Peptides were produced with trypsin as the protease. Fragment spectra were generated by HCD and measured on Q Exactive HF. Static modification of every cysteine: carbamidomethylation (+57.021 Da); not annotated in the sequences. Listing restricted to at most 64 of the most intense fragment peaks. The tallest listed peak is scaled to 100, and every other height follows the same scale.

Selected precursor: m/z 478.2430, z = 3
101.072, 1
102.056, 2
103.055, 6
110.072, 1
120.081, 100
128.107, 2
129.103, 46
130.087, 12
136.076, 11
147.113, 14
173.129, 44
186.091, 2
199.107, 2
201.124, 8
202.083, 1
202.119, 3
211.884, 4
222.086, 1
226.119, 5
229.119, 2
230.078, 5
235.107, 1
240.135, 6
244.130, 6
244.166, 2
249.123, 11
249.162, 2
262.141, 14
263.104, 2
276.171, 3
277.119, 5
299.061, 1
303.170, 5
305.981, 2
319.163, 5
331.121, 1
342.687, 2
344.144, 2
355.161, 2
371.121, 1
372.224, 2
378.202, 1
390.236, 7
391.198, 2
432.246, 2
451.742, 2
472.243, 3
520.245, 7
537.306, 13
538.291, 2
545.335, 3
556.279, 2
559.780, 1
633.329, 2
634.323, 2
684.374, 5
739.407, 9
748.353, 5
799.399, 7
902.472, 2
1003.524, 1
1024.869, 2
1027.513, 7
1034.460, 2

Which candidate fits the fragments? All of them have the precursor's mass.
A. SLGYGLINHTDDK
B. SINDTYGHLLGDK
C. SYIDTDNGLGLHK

Best fit: B
Series b and y, matched ions: 3 for A, 11 for B and 1 for C.

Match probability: 90%
Fragment assignments:
129.10  y1-H2O
173.13  a2
262.14  y2
147.11  y1
130.09  y1-NH3
136.08  imm Y
739.41  y7
201.12  b2
244.13  y2-H2O
319.16  y3
545.34  y5
472.24  prec-H2O(3+)
902.47  y8
432.25  y4
451.74  y8(2+)
1003.52  y9
110.07  imm H
559.78  y10(2+)
Probable co-eluting peptide: FEKDIDFFKDK (3+, m/z 477.91): b2 277.12, y3 390.24, b4 520.25, y4 537.31, b5 633.33, y5 684.37, b6 748.35, y6 799.40, y8 1027.51